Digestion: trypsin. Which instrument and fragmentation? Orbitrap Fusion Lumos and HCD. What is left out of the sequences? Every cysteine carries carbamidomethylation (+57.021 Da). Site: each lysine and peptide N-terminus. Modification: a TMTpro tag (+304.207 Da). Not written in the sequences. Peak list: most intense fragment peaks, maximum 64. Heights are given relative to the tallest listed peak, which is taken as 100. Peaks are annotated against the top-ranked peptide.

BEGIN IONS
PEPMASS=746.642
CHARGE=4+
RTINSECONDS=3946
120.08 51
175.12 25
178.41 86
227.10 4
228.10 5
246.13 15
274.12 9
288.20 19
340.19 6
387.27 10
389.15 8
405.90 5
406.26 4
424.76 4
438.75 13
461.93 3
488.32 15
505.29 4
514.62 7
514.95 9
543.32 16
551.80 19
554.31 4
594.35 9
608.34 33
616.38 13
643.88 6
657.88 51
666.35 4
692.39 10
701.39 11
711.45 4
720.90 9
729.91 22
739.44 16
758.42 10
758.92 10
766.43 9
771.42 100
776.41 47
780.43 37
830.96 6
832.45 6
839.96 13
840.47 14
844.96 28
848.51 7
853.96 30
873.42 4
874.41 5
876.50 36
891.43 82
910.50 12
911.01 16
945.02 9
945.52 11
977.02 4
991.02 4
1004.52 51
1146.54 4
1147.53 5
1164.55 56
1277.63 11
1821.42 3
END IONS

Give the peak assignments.
175.12 y1 | 288.20 y2 | 387.27 y3 | 488.32 y4 | 616.38 y5 | 776.41 y6 | 891.43 y7 | 1004.52 y8 | 1164.55 y9 | 1277.63 y10 | 406.26 b1 | 543.32 b2 | 739.44 b4 | 876.50 b5 | 438.75 b5 2+ | 551.80 b7 2+ | 608.34 b8 2+ | 405.90 b8 3+ | 657.88 b9 2+ | 701.39 b10 2+ | 729.91 b11 2+ | 780.43 b12 2+ | 853.96 b13 2+ | 910.50 b14 2+ | 873.42 y7-H2O | 874.41 y7-NH3 | 1146.54 y9-H2O | 1147.53 y9-NH3 | 692.39 b10-H2O 2+ | 720.90 b11-H2O 2+ | 771.42 b12-H2O 2+ | 844.96 b13-H2O 2+ | 711.45 a4 | 848.51 a5 | 227.10 int PE | 246.13 int LC-CO | 274.12 int LC | 340.19 int PEL | 389.15 int CLD | 120.08 immonium F | 911.01 b14 2+ 13C

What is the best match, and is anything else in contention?
THPVHPELVSGTFLCLDCQTVIR
Confidence: almost certain